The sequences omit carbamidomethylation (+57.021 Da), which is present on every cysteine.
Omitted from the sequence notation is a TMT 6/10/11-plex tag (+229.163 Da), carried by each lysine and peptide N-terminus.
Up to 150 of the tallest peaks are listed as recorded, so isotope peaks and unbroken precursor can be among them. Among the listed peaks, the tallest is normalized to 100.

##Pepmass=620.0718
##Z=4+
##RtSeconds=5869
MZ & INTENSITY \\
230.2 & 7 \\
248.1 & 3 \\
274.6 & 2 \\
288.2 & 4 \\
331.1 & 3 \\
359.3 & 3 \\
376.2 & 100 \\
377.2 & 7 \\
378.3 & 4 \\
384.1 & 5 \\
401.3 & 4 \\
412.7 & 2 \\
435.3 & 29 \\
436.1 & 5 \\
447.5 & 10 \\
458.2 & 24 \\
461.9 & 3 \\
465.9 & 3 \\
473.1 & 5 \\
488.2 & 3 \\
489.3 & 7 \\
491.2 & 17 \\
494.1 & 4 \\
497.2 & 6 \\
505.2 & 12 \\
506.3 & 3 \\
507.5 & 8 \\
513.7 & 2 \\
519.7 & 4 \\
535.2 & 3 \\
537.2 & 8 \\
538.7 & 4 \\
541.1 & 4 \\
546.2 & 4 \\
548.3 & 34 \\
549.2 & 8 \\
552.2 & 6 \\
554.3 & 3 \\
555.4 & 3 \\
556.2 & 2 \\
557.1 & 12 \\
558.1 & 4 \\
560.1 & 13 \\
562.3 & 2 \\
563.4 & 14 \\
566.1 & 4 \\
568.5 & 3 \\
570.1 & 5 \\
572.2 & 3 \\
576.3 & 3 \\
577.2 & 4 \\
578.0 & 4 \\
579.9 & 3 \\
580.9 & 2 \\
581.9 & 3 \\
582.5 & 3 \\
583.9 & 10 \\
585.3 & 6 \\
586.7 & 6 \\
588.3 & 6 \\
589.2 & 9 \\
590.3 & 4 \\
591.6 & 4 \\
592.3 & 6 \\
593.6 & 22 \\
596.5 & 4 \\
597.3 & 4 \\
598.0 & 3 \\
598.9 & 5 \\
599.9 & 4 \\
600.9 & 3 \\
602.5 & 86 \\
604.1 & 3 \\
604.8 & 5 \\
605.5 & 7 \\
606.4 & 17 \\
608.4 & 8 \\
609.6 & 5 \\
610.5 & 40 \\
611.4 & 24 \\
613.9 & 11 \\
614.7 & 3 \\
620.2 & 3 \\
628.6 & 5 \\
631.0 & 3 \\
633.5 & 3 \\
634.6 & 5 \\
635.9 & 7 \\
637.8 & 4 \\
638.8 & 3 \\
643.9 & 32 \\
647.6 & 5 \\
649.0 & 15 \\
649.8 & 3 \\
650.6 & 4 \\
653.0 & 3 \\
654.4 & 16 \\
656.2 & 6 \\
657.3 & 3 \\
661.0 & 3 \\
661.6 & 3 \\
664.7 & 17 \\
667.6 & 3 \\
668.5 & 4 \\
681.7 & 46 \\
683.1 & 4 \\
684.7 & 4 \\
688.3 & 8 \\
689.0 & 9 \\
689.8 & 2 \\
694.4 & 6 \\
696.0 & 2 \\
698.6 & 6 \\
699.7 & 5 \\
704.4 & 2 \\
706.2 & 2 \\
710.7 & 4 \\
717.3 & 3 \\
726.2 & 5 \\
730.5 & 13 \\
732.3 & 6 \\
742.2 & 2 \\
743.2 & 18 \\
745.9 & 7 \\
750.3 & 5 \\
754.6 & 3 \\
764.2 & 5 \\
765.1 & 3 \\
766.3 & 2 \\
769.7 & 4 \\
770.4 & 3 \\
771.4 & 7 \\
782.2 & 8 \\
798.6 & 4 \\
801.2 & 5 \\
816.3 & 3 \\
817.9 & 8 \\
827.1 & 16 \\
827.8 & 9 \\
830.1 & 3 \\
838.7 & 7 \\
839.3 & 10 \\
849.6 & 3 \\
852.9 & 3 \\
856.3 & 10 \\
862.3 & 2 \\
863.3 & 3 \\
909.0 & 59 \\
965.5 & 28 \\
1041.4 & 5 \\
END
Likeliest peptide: AQSDGIWGEHEVDYILFLR
Probability correct: 98%
PTMs: only the fixed ones
Calculated mass: 2476.2590 Da
Matched intensity: 15%
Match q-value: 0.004
Protein match: Isopentenyl-diphosphate Delta-isomerase 1 (Idi1, P58044)
Neutral mass: 2476.258 Da
Fragment ions:
y2 288.2
y3 435.3
y3 13C 436.1
y4 548.3
y4 13C 549.2
b5 688.3
b13++ 827.8
y13++ 839.3
b14++ 909.0
b15++ 965.5

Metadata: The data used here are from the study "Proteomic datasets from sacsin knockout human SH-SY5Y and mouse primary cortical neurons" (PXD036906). The specimen is from Mus musculus. Peptides were generated by digestion with trypsin. Fragmentation technique: CID. Fragment m/z values are accurate only to about 0.5.